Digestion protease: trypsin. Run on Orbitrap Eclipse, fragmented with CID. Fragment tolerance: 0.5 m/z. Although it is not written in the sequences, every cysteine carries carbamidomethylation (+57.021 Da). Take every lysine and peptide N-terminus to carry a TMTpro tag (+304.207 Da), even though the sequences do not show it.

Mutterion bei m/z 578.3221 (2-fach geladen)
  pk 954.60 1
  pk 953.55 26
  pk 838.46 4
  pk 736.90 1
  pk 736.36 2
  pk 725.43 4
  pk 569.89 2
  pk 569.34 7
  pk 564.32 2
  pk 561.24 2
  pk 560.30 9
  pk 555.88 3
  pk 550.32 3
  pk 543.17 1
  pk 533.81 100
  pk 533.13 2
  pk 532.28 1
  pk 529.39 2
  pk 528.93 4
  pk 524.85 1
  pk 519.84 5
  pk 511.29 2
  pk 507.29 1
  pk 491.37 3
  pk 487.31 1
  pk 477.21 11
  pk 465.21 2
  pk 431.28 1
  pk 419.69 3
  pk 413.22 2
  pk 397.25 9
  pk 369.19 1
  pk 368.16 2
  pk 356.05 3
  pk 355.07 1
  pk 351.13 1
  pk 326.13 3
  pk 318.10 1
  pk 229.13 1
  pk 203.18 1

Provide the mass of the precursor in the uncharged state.
Computed: 1154.630 Da. Method: (m/z − 1.00728) × 2.

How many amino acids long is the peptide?
It contains 7 residues.

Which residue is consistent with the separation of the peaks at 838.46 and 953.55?
The step is 115.09; aspartate (D) has residue mass 115.03 and matches it.

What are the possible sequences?
WSFLDLA, secure

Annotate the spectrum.
ion	m/z
b1	491.37
a2	550.32
b2-H2O or y5-H2O	560.30
prec-H2O^2+	569.34
b3	725.43
b4	838.46
b5	953.55
b5 M+1	954.60

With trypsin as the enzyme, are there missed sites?
Missed cleavages: none.

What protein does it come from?
Pigment protein (KY5_8117, A0A291QNQ0), residues 386 to 392.

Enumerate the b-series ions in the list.
b1, b3, b4 and b5.

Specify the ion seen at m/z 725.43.
Assignment for m/z 725.43: b3, i.e. the first 3 residues (WSF), charge 1+.